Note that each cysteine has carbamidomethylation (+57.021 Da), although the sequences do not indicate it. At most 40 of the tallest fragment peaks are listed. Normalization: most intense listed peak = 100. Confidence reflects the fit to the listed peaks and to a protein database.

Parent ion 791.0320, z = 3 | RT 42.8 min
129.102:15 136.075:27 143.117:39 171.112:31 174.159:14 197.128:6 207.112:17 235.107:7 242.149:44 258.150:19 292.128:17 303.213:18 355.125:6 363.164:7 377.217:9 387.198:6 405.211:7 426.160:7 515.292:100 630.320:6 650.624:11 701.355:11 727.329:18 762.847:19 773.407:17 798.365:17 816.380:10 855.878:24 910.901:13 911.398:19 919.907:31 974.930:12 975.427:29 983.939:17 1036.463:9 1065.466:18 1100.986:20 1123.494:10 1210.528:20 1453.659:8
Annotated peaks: 129.10: y1-H2O | 136.08: immonium Y | 143.12: a2 | 171.11: b2 | 207.11: internal AY-CO | 235.11: internal AY | 242.15: b3 | 258.15: y4²⁺ | 292.13: internal YQ | 303.21: y2 | 363.16: internal AYQ | 377.22: a4 | 387.20: b4-H2O | 405.21: b4 | 515.29: y4 | 630.32: y5 | 701.36: y6 | 727.33: y14²⁺ | 762.85: y15²⁺ | 798.37: y16²⁺ | 816.38: y7 | 855.88: y17²⁺ | 910.90: y18-H2O²⁺ | 911.40: y18-NH3²⁺ | 919.91: y18²⁺ | 974.93: y19-H2O²⁺ | 975.43: y19-NH3²⁺ | 983.94: y19²⁺ | 1036.46: y9 | 1065.47: y20²⁺ | 1100.99: y21²⁺ | 1123.49: y10 | 1210.53: y11 | 1453.66: y14
Best candidate: GIAYQQDAAGSVSSGYDADPN(deam)RK - 99%
Mass error: +0.7 ppm; Backbone bonds with an ion: 16 of 22; Protein match: pH-responsive protein 1 (PHR1, P43076); Position in protein: 49-71; Protein's organism: Candida albicans

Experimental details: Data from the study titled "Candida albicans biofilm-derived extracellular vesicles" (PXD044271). Sample origin: Candida albicans. Biofilm EVs (20 µg protein) lysed in SDS with sonication, TCA precipitated, SP3 bead cleanup, DTT/IAA, Trypsin/Lys-C digestion; nanoLC (PepMap C18) coupled to Q Exactive, data-dependent MS/MS, Mascot search against Swiss-Prot Fungi. Sample details: strain: SC5314; material: biofilm-derived extracellular vesicles; medium: RPMI 1640 with HEPES; time: 48 h biofilm growth. Digestion protease: trypsin. These spectra were measured on Q Exactive HF.